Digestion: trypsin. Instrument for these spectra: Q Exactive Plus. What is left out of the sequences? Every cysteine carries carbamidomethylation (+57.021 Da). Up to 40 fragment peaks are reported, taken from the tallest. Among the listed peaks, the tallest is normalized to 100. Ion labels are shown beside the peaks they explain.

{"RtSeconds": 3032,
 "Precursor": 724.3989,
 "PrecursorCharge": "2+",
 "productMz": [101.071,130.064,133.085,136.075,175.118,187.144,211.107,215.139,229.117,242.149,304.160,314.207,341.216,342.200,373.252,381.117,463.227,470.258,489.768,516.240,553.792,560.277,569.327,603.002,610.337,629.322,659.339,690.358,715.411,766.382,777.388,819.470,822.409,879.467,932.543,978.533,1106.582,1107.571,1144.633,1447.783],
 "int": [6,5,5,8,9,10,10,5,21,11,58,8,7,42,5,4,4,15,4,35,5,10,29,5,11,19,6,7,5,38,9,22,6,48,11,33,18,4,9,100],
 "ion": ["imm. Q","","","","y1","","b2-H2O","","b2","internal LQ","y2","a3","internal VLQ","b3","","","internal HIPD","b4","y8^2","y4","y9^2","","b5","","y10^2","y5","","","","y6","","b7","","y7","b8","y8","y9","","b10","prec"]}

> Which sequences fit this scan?
(ac)-SVLQVLHIPDER
Chance of being right: 0.99